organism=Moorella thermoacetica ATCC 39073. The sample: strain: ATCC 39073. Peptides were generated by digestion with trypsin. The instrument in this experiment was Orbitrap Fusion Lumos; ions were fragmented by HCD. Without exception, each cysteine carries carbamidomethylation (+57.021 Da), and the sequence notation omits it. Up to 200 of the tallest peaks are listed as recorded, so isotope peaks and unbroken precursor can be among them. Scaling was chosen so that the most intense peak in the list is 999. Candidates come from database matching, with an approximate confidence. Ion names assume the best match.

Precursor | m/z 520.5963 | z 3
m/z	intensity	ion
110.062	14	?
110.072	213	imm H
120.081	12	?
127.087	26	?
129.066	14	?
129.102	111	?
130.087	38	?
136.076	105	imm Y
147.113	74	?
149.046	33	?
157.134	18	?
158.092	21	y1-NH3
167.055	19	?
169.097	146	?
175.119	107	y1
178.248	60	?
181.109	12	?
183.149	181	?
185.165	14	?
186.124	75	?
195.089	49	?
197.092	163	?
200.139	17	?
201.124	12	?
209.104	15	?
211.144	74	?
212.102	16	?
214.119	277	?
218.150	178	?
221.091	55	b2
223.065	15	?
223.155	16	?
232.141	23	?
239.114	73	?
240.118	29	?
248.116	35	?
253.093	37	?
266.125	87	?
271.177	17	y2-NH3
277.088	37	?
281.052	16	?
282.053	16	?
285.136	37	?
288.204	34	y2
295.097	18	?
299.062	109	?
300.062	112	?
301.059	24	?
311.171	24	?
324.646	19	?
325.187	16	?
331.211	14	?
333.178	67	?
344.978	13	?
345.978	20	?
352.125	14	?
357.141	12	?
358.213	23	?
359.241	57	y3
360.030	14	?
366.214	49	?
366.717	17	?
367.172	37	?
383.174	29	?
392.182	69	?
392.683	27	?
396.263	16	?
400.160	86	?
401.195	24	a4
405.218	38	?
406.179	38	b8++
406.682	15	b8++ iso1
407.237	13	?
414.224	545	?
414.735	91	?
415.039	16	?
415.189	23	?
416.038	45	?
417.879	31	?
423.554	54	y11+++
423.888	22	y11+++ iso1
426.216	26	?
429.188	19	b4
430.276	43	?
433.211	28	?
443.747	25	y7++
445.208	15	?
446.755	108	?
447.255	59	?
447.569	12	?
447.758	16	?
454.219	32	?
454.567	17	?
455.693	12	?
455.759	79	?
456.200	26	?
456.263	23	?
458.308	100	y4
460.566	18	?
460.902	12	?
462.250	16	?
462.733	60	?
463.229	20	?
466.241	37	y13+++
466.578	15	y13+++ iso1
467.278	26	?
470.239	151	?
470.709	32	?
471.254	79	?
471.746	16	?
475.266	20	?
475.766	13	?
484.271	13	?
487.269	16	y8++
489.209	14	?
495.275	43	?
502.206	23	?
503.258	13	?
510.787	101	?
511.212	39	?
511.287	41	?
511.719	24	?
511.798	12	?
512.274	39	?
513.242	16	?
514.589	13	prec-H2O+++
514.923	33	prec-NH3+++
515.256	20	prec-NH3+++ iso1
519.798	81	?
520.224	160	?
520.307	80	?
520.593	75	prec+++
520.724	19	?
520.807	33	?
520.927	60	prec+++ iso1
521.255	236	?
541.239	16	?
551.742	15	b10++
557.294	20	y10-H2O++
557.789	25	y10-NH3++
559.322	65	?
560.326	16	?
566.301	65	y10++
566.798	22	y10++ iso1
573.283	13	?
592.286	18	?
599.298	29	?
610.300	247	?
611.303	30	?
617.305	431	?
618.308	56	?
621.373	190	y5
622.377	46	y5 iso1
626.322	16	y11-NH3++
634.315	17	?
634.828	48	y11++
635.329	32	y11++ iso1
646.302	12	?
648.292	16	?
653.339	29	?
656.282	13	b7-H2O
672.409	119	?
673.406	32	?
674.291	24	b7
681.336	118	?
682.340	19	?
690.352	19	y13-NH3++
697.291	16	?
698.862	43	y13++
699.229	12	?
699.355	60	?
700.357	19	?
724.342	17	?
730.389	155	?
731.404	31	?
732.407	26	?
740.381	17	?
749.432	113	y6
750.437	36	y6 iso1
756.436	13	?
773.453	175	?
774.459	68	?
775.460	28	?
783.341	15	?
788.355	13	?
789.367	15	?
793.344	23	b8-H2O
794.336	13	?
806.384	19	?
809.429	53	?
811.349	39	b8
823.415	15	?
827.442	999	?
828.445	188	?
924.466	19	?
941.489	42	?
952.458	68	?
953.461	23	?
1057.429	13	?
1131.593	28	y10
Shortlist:
  YGAHGTSHQYVALR (confidence 99%)
Modifications: none
Chemical formula: C69H102N22O20
Precursor error: +1.9 ppm
Bonds covered: 12 of 13
Stretches of unproven order: G5-T6
Likely co-fragmented peptide: VNPIFHDAK (2+, m/z 520.78): y1 147.113, b2 214.119, y2 218.150, b3 311.171, y3 333.178, y4 470.239, y5 617.305, y6 730.389, b7 823.415, y7 827.442, y8 941.489